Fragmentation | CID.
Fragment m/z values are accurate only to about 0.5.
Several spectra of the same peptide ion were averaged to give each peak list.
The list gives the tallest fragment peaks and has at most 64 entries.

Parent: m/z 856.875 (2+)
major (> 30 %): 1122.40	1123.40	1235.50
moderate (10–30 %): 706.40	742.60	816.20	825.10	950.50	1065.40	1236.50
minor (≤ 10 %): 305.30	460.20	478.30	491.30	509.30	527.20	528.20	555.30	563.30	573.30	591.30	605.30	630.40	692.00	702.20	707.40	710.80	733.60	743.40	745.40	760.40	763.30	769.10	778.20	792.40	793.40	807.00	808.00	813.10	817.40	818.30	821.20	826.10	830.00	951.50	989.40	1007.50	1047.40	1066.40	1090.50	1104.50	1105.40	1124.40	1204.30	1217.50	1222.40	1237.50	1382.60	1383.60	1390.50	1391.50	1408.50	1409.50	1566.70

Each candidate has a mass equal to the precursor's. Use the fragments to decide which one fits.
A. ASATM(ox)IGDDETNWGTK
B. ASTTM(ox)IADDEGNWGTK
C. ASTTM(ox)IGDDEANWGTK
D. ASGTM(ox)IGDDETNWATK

Answer: A
Tally of matched b and y ions: 20 for A, 10 for B, 9 for C and 3 for D.

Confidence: 99%
Peak labels:
305.30	y3
491.30	y4
605.30	y5
706.40	y6
950.50	y8
1065.40	y9
1122.40	y10
1235.50	y11
1382.60	y12
692.00	y12 2+
742.60	y13 2+
478.30	b5
591.30	b6
763.30	b8
1007.50	b10
1222.40	b12
1408.50	b13
1566.70	b15
1047.40	y9-H2O
1104.50	y10-H2O
1217.50	y11-H2O
460.20	b5-H2O
573.30	b6-H2O
630.40	b7-H2O
745.40	b8-H2O
989.40	b10-H2O
1090.50	b11-H2O
1390.50	b13-H2O
563.30	a6
707.40	y6 iso1
951.50	y8 iso1
1066.40	y9 iso1
1123.40	y10 iso1
1236.50	y11 iso1
1383.60	y12 iso1
1409.50	b13 iso1